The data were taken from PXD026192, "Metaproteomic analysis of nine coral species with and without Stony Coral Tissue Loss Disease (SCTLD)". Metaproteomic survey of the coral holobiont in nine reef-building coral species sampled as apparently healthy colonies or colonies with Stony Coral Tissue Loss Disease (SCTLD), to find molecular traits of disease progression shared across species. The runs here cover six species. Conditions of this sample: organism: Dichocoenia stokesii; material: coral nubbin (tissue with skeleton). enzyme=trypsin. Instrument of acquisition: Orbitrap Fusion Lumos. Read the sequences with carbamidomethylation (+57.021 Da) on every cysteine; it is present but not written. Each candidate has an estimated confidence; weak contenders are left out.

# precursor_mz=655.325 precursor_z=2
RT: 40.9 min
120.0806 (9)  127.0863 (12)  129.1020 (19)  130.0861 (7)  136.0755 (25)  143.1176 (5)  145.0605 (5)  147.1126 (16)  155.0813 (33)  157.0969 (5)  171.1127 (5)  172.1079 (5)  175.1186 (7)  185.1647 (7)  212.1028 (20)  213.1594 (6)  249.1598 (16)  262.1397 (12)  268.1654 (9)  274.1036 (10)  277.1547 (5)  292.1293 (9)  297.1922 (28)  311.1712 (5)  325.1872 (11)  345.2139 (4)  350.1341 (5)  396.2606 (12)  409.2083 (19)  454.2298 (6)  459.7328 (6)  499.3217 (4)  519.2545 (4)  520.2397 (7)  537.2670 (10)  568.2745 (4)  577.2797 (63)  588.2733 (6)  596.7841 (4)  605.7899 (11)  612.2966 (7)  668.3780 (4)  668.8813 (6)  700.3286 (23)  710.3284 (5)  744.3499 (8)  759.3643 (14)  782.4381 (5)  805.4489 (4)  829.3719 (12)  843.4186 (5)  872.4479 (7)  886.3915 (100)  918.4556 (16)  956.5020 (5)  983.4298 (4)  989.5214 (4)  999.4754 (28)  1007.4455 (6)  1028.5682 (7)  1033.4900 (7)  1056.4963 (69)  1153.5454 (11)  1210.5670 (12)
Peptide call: VGPGLGEYQFDK 0.99
Backbone bonds with an ion: 11 of 11
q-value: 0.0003
Order not shown by the fragments: none
Interpreted peaks:
* 147.11 = y1+
* 262.14 = y2+
* 409.21 = y3+
* 537.27 = y4+
* 700.33 = y5+
* 829.37 = y6+
* 886.39 = y7+
* 999.48 = y8+
* 1056.50 = y9+
* 1153.55 = y10+
* 577.28 = y10++
* 1210.57 = y11+
* 605.79 = y11++
* 157.10 = b2+
* 311.17 = b4+
* 130.09 = y1-NH3+
* 519.25 = y4-H2O+
* 520.24 = y4-NH3+
* 568.27 = y10-H2O++
* 596.78 = y11-H2O++
* 129.10 = a2+
* 127.09 = GP-CO internal
* 143.12 = GL-CO internal
* 155.08 = GP internal
* 171.11 = GL internal
* 212.10 = GPG internal
* 268.17 = PGL internal
* 292.13 = YQ internal
* 325.19 = GPGL internal
* 350.13 = GEY internal
* 454.23 = PGLGE internal
* 120.08 = Imm-F
* 136.08 = Imm-Y